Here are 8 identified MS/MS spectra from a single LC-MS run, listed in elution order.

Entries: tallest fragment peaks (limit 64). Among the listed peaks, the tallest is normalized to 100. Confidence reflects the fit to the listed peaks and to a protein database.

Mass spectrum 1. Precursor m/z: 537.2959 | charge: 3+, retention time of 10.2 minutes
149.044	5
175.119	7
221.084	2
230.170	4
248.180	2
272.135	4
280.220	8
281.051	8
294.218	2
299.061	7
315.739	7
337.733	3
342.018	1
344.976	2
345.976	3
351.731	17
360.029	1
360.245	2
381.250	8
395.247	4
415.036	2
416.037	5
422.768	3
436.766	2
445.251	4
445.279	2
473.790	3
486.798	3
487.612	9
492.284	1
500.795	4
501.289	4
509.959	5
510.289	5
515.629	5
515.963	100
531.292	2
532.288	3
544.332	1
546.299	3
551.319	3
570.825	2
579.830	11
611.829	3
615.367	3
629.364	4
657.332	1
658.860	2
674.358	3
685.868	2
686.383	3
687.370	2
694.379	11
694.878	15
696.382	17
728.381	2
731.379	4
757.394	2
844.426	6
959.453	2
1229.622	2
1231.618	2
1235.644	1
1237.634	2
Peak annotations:
  175.119 y1
  230.170 whole tag
  272.135 y2-NH3
  294.218 b1^2
  351.731 b2^2
  395.247 b3^2
  445.251 y4
  515.963 precursor-CH4SO^3
  531.292 precursor-H2O^3
  546.299 y5
  611.829 b7^2
  657.332 y6-NH3
  674.358 y6
  757.394 y7-CH4SO
  844.426 y8-CH4SO
  959.453 y9-CH4SO
Proposed sequence: (tmt)-K(tmt)DSM(ox)QTGVNR, probability 90%
Mods: a TMT 6/10/11-plex tag on the N-terminus, a TMT 6/10/11-plex tag on K1 and oxidation on M4
Backbone bonds with an ion: 8 of 9
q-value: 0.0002

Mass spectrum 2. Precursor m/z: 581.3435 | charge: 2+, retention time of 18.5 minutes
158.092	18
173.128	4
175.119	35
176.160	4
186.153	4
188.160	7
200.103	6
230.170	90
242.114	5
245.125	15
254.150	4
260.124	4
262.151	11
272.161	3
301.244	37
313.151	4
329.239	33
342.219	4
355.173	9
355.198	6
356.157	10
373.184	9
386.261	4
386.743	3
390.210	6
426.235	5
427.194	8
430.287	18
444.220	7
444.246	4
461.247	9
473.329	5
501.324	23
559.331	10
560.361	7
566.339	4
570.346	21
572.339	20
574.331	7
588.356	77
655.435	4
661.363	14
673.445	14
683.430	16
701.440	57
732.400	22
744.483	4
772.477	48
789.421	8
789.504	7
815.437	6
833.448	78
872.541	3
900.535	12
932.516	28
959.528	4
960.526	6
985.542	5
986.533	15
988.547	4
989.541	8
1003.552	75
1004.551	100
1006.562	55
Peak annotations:
  158.092 y1-NH3
  175.119 y1
  200.103 AQ internal
  230.170 whole tag
  242.114 TAS-H2O internal
  245.125 y2-NH3
  254.150 ASL-H2O internal
  260.124 TAS internal
  262.151 y2
  272.161 ASL internal
  301.244 a1
  329.239 b1
  373.184 y3-NH3
  390.210 y3
  430.287 b2
  444.220 y4-NH3
  461.247 y4
  473.329 a3
  501.324 b3
  560.361 a4
  570.346 b4-H2O
  572.339 precursor-H2O^2
  574.331 y5
  588.356 b4
  661.363 y6
  673.445 a5
  683.430 b5-H2O
  701.440 b5
  732.400 y7
  744.483 a6
  772.477 b6
  815.437 y8-H2O
  833.448 y8
  872.541 a7
  900.535 b7
Proposed sequence: (tmt)-VTASLAQSR, probability 99%
Mods: a TMT 6/10/11-plex tag on the N-terminus
Backbone bonds with an ion: 8 of 8
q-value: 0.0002

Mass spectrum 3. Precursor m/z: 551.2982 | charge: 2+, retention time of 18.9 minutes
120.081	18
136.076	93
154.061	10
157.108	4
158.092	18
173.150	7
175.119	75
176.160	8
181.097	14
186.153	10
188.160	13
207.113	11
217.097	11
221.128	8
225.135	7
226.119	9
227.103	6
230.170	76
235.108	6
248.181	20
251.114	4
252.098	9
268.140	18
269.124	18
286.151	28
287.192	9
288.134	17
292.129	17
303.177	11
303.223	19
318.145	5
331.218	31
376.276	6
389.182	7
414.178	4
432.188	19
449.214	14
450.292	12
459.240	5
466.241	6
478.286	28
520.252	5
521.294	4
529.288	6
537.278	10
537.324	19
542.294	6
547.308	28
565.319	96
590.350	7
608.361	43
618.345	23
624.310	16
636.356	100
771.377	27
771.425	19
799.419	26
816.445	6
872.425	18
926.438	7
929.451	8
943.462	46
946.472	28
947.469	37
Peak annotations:
  120.081 immonium F
  136.076 immonium Y
  157.108 y1-H2O
  158.092 y1-NH3
  175.119 y1
  207.113 FS-CO internal
  217.097 FS-H2O internal
  230.170 whole tag
  235.108 FS internal
  286.151 y2-NH3
  292.129 YQ internal
  303.177 y2
  303.223 a1
  331.218 b1
  449.214 y3-NH3
  450.292 a2
  466.241 y3
  478.286 b2
  520.252 y4-NH3
  537.278 y4
  537.324 a3
  542.294 precursor-H2O^2
  547.308 b3-H2O
  565.319 b3
  608.361 a4
  618.345 b4-H2O
  624.310 y5
  636.356 b4
  771.377 y6
  771.425 a5
  799.419 b5
Proposed sequence: (tmt)-TFSAYQR, probability 99%
Mods: a TMT 6/10/11-plex tag on the N-terminus
Backbone bonds with an ion: 6 of 6
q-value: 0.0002

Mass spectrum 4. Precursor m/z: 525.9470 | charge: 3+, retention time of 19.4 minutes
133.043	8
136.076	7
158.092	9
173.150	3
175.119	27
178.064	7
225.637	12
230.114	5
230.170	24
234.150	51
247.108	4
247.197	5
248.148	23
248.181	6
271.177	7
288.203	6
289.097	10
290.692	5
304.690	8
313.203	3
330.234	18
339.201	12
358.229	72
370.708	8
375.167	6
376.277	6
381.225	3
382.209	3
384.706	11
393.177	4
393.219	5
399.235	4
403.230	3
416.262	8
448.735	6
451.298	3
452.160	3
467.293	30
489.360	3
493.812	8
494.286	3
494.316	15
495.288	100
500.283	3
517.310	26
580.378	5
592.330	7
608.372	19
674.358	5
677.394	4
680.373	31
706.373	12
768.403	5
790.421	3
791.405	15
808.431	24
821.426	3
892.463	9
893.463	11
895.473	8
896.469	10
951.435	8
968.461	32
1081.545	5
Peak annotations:
  133.043 immonium C(cam)
  136.076 immonium Y
  158.092 y1-NH3
  175.119 y1
  230.114 TQ internal
  230.170 whole tag
  248.148 b2^2
  271.177 y2-NH3
  288.203 y2
  289.097 C(cam)Q internal
  304.690 b3^2
  330.234 a1
  358.229 b1
  375.167 QYT-H2O internal
  384.706 b4^2
  393.177 QYT internal
  399.235 y3-NH3
  416.262 y3
  448.735 b5^2
  452.160 C(cam)QY internal
  467.293 a2
  495.288 b2
  500.283 y4-NH3
  517.310 y4
  580.378 a3
  608.372 b3
  680.373 y5
  768.403 b4
  790.421 y6-H2O
  791.405 y6-NH3
  808.431 y6
  896.469 b5
  951.435 y7-NH3
  968.461 y7
  1081.545 y8
Proposed sequence: (tmt)-QHLC(cam)QYTQLR, probability 99%
Mods: a TMT 6/10/11-plex tag on the N-terminus and carbamidomethylation on C4
Backbone bonds with an ion: 9 of 9
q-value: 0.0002

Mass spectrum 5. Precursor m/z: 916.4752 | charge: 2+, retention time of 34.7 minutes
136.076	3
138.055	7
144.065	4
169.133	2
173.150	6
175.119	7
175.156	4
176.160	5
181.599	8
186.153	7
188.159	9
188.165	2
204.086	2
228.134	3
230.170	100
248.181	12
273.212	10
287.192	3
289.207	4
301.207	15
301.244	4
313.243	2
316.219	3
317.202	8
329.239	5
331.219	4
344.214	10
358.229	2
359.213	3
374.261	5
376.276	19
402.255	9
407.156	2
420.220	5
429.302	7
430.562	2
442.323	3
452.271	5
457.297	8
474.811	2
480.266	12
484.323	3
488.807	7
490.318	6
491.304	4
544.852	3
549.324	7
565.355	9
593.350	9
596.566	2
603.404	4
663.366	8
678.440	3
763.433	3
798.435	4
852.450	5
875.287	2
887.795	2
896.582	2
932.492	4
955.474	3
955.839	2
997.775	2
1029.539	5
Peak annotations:
  136.076 immonium Y
  230.170 whole tag
  273.212 a1
  301.207 b1
  374.261 a2
  376.276 y1
  402.255 b2
  407.156 NYE internal
  490.318 y2
  549.324 b3
  603.404 y3
  663.366 b4
  763.433 y4
  955.474 b6
Proposed sequence: (tmt)-ATFNYENC(cam)LNK(tmt), probability 99%
Mods: a TMT 6/10/11-plex tag on the N-terminus, carbamidomethylation on C8 and a TMT 6/10/11-plex tag on K11
Backbone bonds with an ion: 9 of 10
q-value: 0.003

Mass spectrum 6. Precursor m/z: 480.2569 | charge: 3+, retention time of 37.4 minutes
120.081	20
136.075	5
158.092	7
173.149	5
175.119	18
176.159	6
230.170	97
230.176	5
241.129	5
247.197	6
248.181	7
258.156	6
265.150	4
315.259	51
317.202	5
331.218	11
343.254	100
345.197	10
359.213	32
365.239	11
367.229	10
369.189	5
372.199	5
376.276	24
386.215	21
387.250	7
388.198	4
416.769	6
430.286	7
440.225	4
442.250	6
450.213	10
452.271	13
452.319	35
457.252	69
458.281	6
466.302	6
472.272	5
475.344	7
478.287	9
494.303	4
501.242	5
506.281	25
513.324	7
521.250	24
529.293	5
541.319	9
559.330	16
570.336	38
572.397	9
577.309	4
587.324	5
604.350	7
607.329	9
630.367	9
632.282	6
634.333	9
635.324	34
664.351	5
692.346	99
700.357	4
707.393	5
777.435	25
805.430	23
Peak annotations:
  120.081 immonium F
  158.092 y1-NH3
  175.119 y1
  230.170 whole tag
  258.156 y2-CH4SO
  331.218 a1
  359.213 b1
  386.215 y3-CH4SO
  450.213 y3
  457.252 y4-CH4SO
  478.287 a2
  506.281 b2
  521.250 y4
  570.336 y5-CH4SO
  607.329 a3
  634.333 y5
  635.324 b3
  664.351 a4
  692.346 b4
  777.435 a5
  805.430 b5
Proposed sequence: (tmt)-EFEGLLAQM(ox)R, probability 99%
Mods: a TMT 6/10/11-plex tag on the N-terminus and oxidation on M9
Backbone bonds with an ion: 8 of 9
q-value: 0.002

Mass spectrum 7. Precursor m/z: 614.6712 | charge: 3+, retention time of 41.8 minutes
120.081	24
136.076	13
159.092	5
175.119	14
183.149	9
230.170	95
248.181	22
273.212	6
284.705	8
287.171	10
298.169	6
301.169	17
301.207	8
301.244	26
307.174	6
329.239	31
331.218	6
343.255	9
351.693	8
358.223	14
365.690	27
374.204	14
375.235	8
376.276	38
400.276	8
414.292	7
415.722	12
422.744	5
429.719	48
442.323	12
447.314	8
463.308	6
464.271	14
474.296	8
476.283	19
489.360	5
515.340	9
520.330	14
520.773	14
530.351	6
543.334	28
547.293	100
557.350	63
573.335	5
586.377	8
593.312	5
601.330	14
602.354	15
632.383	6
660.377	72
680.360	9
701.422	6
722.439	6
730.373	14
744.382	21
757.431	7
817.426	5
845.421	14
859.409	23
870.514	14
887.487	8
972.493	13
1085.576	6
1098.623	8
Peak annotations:
  175.119 y1
  230.170 whole tag
  298.169 y5-H2O^2
  307.174 y5^2
  331.218 b1
  375.235 y3
  476.283 y4
  547.293 b3
  632.383 a4
  660.377 b4
  744.382 y6
  757.431 b5
  859.409 y7
  870.514 b6
  972.493 y8
  1085.576 y9
  1098.623 b8
Proposed sequence: (tmt)-TTDLPLLDMHTVTR, probability 99%
Mods: a TMT 6/10/11-plex tag on the N-terminus
Backbone bonds with an ion: 11 of 13
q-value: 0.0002

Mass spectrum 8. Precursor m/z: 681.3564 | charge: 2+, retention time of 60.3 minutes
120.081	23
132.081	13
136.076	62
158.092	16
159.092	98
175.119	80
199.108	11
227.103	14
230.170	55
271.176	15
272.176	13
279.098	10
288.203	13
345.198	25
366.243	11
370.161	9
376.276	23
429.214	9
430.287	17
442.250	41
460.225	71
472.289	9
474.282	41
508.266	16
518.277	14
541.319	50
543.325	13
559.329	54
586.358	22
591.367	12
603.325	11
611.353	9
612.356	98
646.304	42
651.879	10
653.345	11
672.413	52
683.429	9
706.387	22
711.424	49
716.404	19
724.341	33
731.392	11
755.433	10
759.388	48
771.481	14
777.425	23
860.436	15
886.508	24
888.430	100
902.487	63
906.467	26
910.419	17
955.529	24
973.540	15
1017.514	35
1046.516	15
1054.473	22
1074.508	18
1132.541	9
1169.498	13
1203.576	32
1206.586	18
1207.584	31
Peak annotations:
  158.092 y1-NH3
  159.092 immonium W
  175.119 y1
  230.170 whole tag
  271.176 y2-NH3
  288.203 y2
  345.198 b1
  429.214 WLE internal
  460.225 b2
  474.282 y3
  603.325 y4
  646.304 b3
  716.404 y5
  731.392 a4
  759.388 b4
  860.436 a5
  888.430 b5
  902.487 y6
  1017.514 y7
  1046.516 a6
  1074.508 b6
Proposed sequence: (tmt)-DDWLEWLR, probability 99%
Mods: a TMT 6/10/11-plex tag on the N-terminus
Backbone bonds with an ion: 7 of 7
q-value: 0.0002

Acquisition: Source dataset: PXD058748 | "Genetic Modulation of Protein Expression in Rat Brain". Sample species: Rattus norvegicus. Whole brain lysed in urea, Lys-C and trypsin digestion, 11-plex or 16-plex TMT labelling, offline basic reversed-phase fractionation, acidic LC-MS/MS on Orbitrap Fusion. Experimental condition: material: whole brain. The enzyme used for digestion was trypsin. Instrument: Orbitrap Fusion (fragmentation by HCD).